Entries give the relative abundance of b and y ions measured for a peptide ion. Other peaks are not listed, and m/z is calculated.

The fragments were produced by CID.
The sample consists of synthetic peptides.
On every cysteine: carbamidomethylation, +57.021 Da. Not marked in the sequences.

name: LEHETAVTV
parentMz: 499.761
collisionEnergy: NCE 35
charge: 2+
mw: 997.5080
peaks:
{"mz": 219.134, "i": 53.0} [y2]
{"mz": 318.202, "i": 3.0} [y3]
{"mz": 380.193, "i": 1.0} [b3]
{"mz": 390.698, "i": 2.0} [b7^2]
{"mz": 441.222, "i": 62.0} [b8^2]
{"mz": 509.235, "i": 1.0} [b4]
{"mz": 610.283, "i": 3.0} [b5]
{"mz": 681.320, "i": 9.0} [b6]
{"mz": 780.389, "i": 100.0} [b7]
{"mz": 881.436, "i": 28.0} [b8]
//

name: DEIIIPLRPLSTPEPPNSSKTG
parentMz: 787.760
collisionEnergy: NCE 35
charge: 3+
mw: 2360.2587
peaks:
{"mz": 245.077, "i": 4.0} [b2]
{"mz": 358.161, "i": 10.0} [b3]
{"mz": 471.245, "i": 14.0} [b4]
{"mz": 507.249, "i": 1.0} [y10^2]
{"mz": 584.329, "i": 11.0} [b5]
{"mz": 706.357, "i": 3.0} [y14^2]
{"mz": 889.476, "i": 100.0} [y17^2]
{"mz": 946.018, "i": 53.0} [y18^2]
{"mz": 1002.560, "i": 41.0} [y19^2]
{"mz": 1013.490, "i": 1.0} [y10]
{"mz": 1059.102, "i": 10.0} [y20^2]
//

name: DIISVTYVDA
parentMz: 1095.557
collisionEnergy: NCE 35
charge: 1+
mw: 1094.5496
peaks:
{"mz": 528.303, "i": 6.3} [b5]
{"mz": 568.261, "i": 11.1} [y5]
{"mz": 629.350, "i": 11.1} [b6]
{"mz": 667.330, "i": 1.6} [y6]
{"mz": 754.362, "i": 7.9} [y7]
{"mz": 792.414, "i": 27.0} [b7]
{"mz": 867.446, "i": 6.3} [y8]
{"mz": 891.482, "i": 100.0} [b8]
{"mz": 1006.509, "i": 46.0} [b9]
//

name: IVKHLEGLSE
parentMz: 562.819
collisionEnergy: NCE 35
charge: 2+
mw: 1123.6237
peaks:
{"mz": 213.160, "i": 13.0} [b2]
{"mz": 235.092, "i": 51.0} [y2]
{"mz": 341.255, "i": 5.0} [b3]
{"mz": 348.177, "i": 3.0} [y3]
{"mz": 360.724, "i": 3.0} [b6^2]
{"mz": 389.235, "i": 3.0} [b7^2]
{"mz": 405.198, "i": 11.0} [y4]
{"mz": 445.777, "i": 32.0} [b8^2]
{"mz": 456.743, "i": 28.0} [y8^2]
{"mz": 478.314, "i": 7.0} [b4]
{"mz": 489.293, "i": 62.0} [b9^2]
{"mz": 506.277, "i": 37.0} [y9^2]
{"mz": 534.241, "i": 29.0} [y5]
{"mz": 591.398, "i": 36.0} [b5]
{"mz": 647.325, "i": 10.0} [y6]
{"mz": 720.440, "i": 54.0} [b6]
{"mz": 777.462, "i": 14.0} [b7]
{"mz": 784.384, "i": 48.0} [y7]
{"mz": 890.546, "i": 99.0} [b8]
{"mz": 912.479, "i": 100.0} [y8]
{"mz": 977.578, "i": 13.0} [b9]
{"mz": 1011.547, "i": 7.0} [y9]
//

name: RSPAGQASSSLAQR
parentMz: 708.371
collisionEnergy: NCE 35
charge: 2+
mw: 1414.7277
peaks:
{"mz": 244.140, "i": 9.1} [b2]
{"mz": 374.215, "i": 4.5} [y3]
{"mz": 412.230, "i": 9.1} [b4]
{"mz": 469.252, "i": 9.1} [b5]
{"mz": 487.299, "i": 9.1} [y4]
{"mz": 557.286, "i": 9.1} [b12^2]
{"mz": 574.331, "i": 9.1} [y5]
{"mz": 586.805, "i": 18.2} [y12^2]
{"mz": 597.310, "i": 13.6} [b6]
{"mz": 621.315, "i": 4.5} [b13^2]
{"mz": 630.321, "i": 9.1} [y13^2]
{"mz": 661.363, "i": 13.6} [y6]
{"mz": 668.347, "i": 22.7} [b7]
{"mz": 748.395, "i": 18.2} [y7]
{"mz": 755.379, "i": 9.1} [b8]
{"mz": 819.432, "i": 22.7} [y8]
{"mz": 842.411, "i": 13.6} [b9]
{"mz": 929.444, "i": 27.3} [b10]
{"mz": 947.490, "i": 9.1} [y9]
{"mz": 1004.512, "i": 22.7} [y10]
{"mz": 1042.528, "i": 45.5} [b11]
{"mz": 1075.549, "i": 9.1} [y11]
{"mz": 1113.565, "i": 54.5} [b12]
{"mz": 1172.602, "i": 100.0} [y12]
{"mz": 1241.623, "i": 77.3} [b13]
{"mz": 1259.634, "i": 63.6} [y13]
//

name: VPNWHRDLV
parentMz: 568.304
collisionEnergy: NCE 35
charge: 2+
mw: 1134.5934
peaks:
{"mz": 197.128, "i": 1.0} [b2]
{"mz": 311.171, "i": 2.0} [b3]
{"mz": 320.182, "i": 1.0} [y5^2]
{"mz": 413.222, "i": 4.0} [y6^2]
{"mz": 453.222, "i": 17.0} [b7^2]
{"mz": 470.243, "i": 15.0} [y7^2]
{"mz": 497.251, "i": 18.0} [b4]
{"mz": 502.298, "i": 9.0} [y4]
{"mz": 509.764, "i": 43.0} [b8^2]
{"mz": 518.770, "i": 100.0} [y8^2]
{"mz": 634.310, "i": 3.0} [b5]
{"mz": 639.357, "i": 14.0} [y5]
{"mz": 790.411, "i": 1.0} [b6]
{"mz": 825.437, "i": 10.0} [y6]
{"mz": 905.438, "i": 4.0} [b7]
{"mz": 939.480, "i": 9.0} [y7]
{"mz": 1036.532, "i": 1.0} [y8]
//

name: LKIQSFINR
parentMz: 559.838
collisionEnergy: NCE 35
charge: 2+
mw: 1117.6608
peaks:
{"mz": 175.119, "i": 3.0} [y1]
{"mz": 242.186, "i": 21.0} [b2]
{"mz": 289.162, "i": 9.0} [y2]
{"mz": 355.270, "i": 16.0} [b3]
{"mz": 402.246, "i": 6.0} [y3]
{"mz": 439.248, "i": 6.0} [y7^2]
{"mz": 472.782, "i": 1.0} [b8^2]
{"mz": 483.329, "i": 4.0} [b4]
{"mz": 503.296, "i": 25.0} [y8^2]
{"mz": 549.314, "i": 7.0} [y4]
{"mz": 636.346, "i": 32.0} [y5]
{"mz": 717.429, "i": 3.0} [b6]
{"mz": 764.405, "i": 57.0} [y6]
{"mz": 830.513, "i": 4.0} [b7]
{"mz": 877.489, "i": 100.0} [y7]
{"mz": 944.556, "i": 3.0} [b8]
//

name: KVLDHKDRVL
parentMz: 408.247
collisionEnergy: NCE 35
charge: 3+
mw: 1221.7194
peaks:
{"mz": 315.700, "i": 4.0} [y5^2]
{"mz": 361.221, "i": 2.0} [b6^2]
{"mz": 384.230, "i": 100.0} [y6^2]
{"mz": 387.271, "i": 1.0} [y3]
{"mz": 456.282, "i": 20.0} [b4]
{"mz": 498.285, "i": 8.0} [y8^2]
{"mz": 502.298, "i": 7.0} [y4]
{"mz": 547.819, "i": 12.0} [y9^2]
{"mz": 593.341, "i": 1.0} [b5]
{"mz": 630.393, "i": 2.0} [y5]
//

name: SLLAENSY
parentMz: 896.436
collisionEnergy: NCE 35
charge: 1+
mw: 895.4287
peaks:
{"mz": 269.113, "i": 4.3} [y2]
{"mz": 314.207, "i": 11.6} [b3]
{"mz": 383.156, "i": 7.2} [y3]
{"mz": 385.245, "i": 5.8} [b4]
{"mz": 512.199, "i": 14.5} [y4]
{"mz": 514.287, "i": 42.0} [b5]
{"mz": 583.236, "i": 39.1} [y5]
{"mz": 628.330, "i": 39.1} [b6]
{"mz": 696.320, "i": 39.1} [y6]
{"mz": 715.362, "i": 100.0} [b7]
//

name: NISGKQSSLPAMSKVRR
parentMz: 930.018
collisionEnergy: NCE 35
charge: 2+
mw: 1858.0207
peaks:
{"mz": 315.166, "i": 5.1} [b3]
{"mz": 331.220, "i": 2.6} [y2]
{"mz": 500.283, "i": 12.8} [b5]
{"mz": 542.293, "i": 7.7} [b11^2]
{"mz": 558.383, "i": 7.7} [y4]
{"mz": 607.814, "i": 2.6} [b12^2]
{"mz": 616.351, "i": 2.6} [y11^2]
{"mz": 628.341, "i": 59.0} [b6]
{"mz": 645.415, "i": 12.8} [y5]
{"mz": 680.380, "i": 15.4} [y12^2]
{"mz": 715.373, "i": 12.8} [b7]
{"mz": 744.427, "i": 41.0} [y13^2]
{"mz": 764.911, "i": 5.1} [b15^2]
{"mz": 772.938, "i": 48.7} [y14^2]
{"mz": 776.456, "i": 7.7} [y6]
{"mz": 802.405, "i": 15.4} [b8]
{"mz": 816.454, "i": 66.7} [y15^2]
{"mz": 842.962, "i": 48.7} [b16^2]
{"mz": 847.493, "i": 5.1} [y7]
{"mz": 872.996, "i": 48.7} [y16^2]
{"mz": 915.489, "i": 94.9} [b9]
{"mz": 944.546, "i": 35.9} [y8]
{"mz": 1057.630, "i": 41.0} [y9]
{"mz": 1083.579, "i": 5.1} [b11]
{"mz": 1144.662, "i": 15.4} [y10]
{"mz": 1214.620, "i": 76.9} [b12]
{"mz": 1231.694, "i": 30.8} [y11]
{"mz": 1301.652, "i": 7.7} [b13]
{"mz": 1359.753, "i": 10.3} [y12]
{"mz": 1429.747, "i": 2.6} [b14]
{"mz": 1528.815, "i": 12.8} [b15]
{"mz": 1684.916, "i": 100.0} [b16]
//

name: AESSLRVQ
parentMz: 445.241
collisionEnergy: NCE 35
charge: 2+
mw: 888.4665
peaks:
{"mz": 147.076, "i": 5.0} [y1]
{"mz": 201.087, "i": 40.0} [b2]
{"mz": 246.145, "i": 11.0} [y2]
{"mz": 288.119, "i": 8.0} [b3]
{"mz": 345.201, "i": 12.0} [y6^2]
{"mz": 372.206, "i": 4.0} [b7^2]
{"mz": 375.151, "i": 4.0} [b4]
{"mz": 402.246, "i": 20.0} [y3]
{"mz": 409.722, "i": 9.0} [y7^2]
{"mz": 488.235, "i": 5.0} [b5]
{"mz": 515.330, "i": 13.0} [y4]
{"mz": 602.362, "i": 15.0} [y5]
{"mz": 644.336, "i": 15.0} [b6]
{"mz": 689.394, "i": 100.0} [y6]
{"mz": 743.405, "i": 16.0} [b7]
//

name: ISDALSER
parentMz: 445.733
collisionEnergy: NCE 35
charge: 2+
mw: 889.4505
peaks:
{"mz": 175.119, "i": 100.0} [y1]
{"mz": 201.123, "i": 29.5} [b2]
{"mz": 252.642, "i": 2.3} [y4^2]
{"mz": 288.161, "i": 4.5} [y5^2]
{"mz": 304.162, "i": 15.9} [y2]
{"mz": 316.150, "i": 11.4} [b3]
{"mz": 345.674, "i": 38.6} [y6^2]
{"mz": 387.187, "i": 38.6} [b4]
{"mz": 389.190, "i": 18.2} [y7^2]
{"mz": 391.194, "i": 59.1} [y3]
{"mz": 500.271, "i": 27.3} [b5]
{"mz": 504.278, "i": 43.2} [y4]
{"mz": 575.315, "i": 27.3} [y5]
{"mz": 587.304, "i": 6.8} [b6]
{"mz": 690.342, "i": 88.6} [y6]
{"mz": 716.346, "i": 54.5} [b7]
{"mz": 777.374, "i": 38.6} [y7]
//